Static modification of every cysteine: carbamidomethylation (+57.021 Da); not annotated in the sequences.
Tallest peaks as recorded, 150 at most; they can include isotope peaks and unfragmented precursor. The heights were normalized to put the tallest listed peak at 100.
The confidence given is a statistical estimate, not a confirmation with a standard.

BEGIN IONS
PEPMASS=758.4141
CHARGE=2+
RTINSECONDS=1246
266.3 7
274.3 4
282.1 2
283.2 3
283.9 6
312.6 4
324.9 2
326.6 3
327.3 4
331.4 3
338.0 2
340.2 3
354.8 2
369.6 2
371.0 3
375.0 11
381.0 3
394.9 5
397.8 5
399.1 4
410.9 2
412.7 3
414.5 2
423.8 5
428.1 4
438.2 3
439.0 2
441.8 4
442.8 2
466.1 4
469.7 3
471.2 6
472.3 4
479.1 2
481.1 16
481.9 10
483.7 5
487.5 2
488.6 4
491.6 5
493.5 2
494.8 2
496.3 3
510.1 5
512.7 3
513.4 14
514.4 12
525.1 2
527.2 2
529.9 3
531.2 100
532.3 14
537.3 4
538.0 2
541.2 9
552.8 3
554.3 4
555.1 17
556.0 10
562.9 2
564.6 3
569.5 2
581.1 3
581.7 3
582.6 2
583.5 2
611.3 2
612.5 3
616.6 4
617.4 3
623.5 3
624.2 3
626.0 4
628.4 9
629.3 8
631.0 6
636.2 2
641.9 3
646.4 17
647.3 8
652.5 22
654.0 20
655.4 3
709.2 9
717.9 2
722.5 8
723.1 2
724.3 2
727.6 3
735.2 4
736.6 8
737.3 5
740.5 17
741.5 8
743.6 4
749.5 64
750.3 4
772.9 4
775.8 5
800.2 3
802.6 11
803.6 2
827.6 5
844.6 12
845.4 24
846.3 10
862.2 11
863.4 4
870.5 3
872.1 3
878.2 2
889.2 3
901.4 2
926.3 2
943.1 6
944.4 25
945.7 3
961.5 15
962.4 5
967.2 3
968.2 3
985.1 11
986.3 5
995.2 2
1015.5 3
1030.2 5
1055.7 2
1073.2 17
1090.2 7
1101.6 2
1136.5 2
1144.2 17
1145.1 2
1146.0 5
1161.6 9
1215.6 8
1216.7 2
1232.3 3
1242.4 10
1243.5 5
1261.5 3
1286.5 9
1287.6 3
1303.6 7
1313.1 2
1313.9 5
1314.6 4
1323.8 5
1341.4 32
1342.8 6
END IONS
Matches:
1) VLAAAEVSEDTRVR (confidence 0.99)
PTMs: none | Molecular formula: C63H110N20O23 | Theoretical neutral mass: 1514.8053 Da | Share of listed intensity explained: 40% | Backbone bonds with an ion: 9 of 13 | Protein's organism: Trichococcus patagoniensis | Precursor neutral mass: 1514.814 Da
Peak assignments:
  531.2 y(4)+
  646.4 y(5)+
  862.2 y(7)+
  961.5 y(8)+
  481.1 y(8)++
  1161.6 y(10)+
  1232.3 y(11)+
  652.5 y(12)++
  555.1 b(6)+
  654.0 b(7)+
  985.1 b(10)+
  1242.4 b(12)+
  1341.4 b(13)+
  1286.5 y(12)-NH3+
  636.2 b(7)-H2O+
  527.2 a(6)+
  749.5 prec-H2O++
  532.3 y(4)+ iso1
  647.3 y(5)+ iso1
  962.4 y(8)+ iso1
  986.3 b(10)+ iso1
  1243.5 b(12)+ iso1
  1287.6 y(12)-NH3+ iso1

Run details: The sample under study is from Trichococcus patagoniensis. Experimental condition: strain: DSM 18806T; material: cells; treatment: growth at 30 °C; extract: French press lysate, in-gel tryptic digest; fraction: gel slice d. The protease here was trypsin. Recorded with CID fragmentation (instrument: LTQ Orbitrap). Low-resolution MS/MS; allow 0.5 m/z on fragment masses.